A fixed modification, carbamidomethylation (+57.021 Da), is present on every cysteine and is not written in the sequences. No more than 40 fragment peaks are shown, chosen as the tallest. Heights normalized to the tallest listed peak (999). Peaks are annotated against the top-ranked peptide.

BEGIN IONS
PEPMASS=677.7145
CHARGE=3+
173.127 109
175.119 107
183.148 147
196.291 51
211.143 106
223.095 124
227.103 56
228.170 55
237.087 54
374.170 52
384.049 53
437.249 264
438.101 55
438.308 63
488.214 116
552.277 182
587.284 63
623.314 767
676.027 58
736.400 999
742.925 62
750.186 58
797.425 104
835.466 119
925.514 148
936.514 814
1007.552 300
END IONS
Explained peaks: 175.119 [y1+ +R]; 437.249 [y3+ +VY]; 552.277 [y4+ +D]; 623.314 [y5+ +A]; 736.400 [y6+ +I]; 835.466 [y7+ +V]; 936.514 [y8+ +T]; 1007.552 [y9+ +A]; 228.170 [b2+ +KV]; 438.308 [b4+ +PL]; 925.514 [b8+]; 211.143 [b2-NH3+]; 227.103 [internal PE]; 374.170 [internal PEF]; 488.214 [internal PEFN]; 587.284 [internal PEFNV]
First choice: KVPLPEFNVATVIADVYR (high)
PTMs: none; Molecular formula: C95H151N23O26; Share of listed intensity explained: 83%; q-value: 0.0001; From protein: Glutamate-ammonia ligase / Glutamine synthetase (glnA, A0A060HFS4); Position in protein: 98-115; Precursor neutral mass: 2030.122 Da

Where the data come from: Biological source: Nitrososphaera viennensis EN76. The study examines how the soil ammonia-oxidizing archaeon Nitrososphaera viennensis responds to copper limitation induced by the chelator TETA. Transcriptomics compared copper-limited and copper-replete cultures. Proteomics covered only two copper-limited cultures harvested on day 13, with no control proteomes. Recorded for this sample: strain: EN76; material: cells; treatment: copper limitation (TETA chelator); time: 13 days; extract: TRIzol protein extract. Digest: trypsin. Instrument of acquisition: Q Exactive Plus. Processing: isotope clusters collapsed and converted to charge 1; other peaks left as measured.